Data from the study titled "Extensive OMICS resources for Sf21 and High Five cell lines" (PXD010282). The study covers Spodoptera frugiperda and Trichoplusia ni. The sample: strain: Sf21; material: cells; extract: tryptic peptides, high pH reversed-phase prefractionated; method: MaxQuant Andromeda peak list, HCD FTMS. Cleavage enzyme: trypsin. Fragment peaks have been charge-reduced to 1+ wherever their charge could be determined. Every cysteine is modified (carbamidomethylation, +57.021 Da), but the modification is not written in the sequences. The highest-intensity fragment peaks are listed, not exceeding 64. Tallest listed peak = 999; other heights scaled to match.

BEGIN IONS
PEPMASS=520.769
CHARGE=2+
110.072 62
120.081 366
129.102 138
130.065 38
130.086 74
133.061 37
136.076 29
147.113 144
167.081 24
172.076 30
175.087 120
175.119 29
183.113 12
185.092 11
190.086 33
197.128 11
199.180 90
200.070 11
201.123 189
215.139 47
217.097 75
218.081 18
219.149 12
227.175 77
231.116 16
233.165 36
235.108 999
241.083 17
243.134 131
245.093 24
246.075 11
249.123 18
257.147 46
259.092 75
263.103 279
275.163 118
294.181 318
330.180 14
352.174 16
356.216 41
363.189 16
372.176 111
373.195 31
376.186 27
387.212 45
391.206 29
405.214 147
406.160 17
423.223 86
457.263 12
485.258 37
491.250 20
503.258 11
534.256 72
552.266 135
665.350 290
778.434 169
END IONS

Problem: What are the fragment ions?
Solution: 120.081 (imm. F), 129.102 (y1-18), 130.086 (y1-17), 147.113 (y1), 199.180 (int IL-28), 215.139 (int LE-28), 227.175 (int IL), 235.108 (a2), 241.083 (int EE-18), 243.134 (int LE), 245.093 (b2-18), 259.092 (int EE), 263.103 (b2), 294.181 (y2), 356.216 (int ILE), 372.176 (int LEE), 376.186 (b3), 405.214 (y3-18), 406.160 (int EEF), 423.223 (y3), 485.258 (int ILEE), 534.256 (y4-18), 552.266 (y4), 665.350 (y5), 778.434 (y6)

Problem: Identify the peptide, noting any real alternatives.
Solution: DFILEEFK
Estimated probability: 99%
Lower-ranked matches: none close